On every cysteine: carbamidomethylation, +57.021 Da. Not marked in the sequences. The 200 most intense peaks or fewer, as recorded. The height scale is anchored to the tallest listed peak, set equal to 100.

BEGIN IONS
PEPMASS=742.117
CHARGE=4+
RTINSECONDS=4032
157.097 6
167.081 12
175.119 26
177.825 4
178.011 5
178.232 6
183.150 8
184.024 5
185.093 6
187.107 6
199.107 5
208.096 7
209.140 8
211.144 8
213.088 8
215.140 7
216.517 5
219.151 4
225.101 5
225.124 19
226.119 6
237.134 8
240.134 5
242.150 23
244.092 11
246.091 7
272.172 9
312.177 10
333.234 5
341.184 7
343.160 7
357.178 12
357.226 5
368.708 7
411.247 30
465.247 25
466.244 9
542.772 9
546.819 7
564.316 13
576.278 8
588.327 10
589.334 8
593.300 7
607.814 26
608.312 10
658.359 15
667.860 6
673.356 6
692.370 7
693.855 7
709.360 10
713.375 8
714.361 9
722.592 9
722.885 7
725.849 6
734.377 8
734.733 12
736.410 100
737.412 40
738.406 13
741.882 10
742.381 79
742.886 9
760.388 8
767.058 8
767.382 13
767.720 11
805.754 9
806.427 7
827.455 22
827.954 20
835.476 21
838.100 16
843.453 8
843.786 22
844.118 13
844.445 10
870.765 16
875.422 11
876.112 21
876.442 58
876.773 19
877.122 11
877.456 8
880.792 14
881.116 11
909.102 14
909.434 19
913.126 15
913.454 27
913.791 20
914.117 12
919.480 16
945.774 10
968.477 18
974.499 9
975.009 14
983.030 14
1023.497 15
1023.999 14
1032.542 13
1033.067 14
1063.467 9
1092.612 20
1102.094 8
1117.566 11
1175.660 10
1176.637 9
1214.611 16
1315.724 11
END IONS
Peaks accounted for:
* 175.12 = y1 +R
* 312.18 = y2 +H
* 411.25 = y3 +V
* 736.41 = y6 +PLD
* 368.71 = y6++
* 835.48 = y7 +V
* 1175.66 = y10 +PDK
* 588.33 = y10++
* 876.44 = y15++
* 242.15 = b2 +LQ
* 357.18 = b3 +D
* 1315.72 = y12-H3PO4
* 658.36 = y12-H3PO4++
* 827.46 = y15-H3PO4++
* 225.12 = b2-NH3
* 341.18 = PDK internal
* 343.16 = QDV internal
* 465.25 = DVIH internal
* 737.41 = y6 isotope
* 827.95 = y15-H3PO4++ isotope
Rank 1: LQDVIHVQGGS(ph)PLQAS(ph)PDKVPLDVHR
Assignment confidence: good
Molecular formula: C123H203N37O44P2 | Theoretical neutral mass: 2964.4260 Da | Intensity explained: 32% | From protein: cGMP-dependent protein kinase 2 (Prkg2, Q61410) | Species: Mus musculus | Neutral mass: 2964.439 Da

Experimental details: The sample was sourced from Mus musculus. Digestion protease: trypsin. Acquisition details: instrument Orbitrap Fusion Lumos, fragmentation HCD.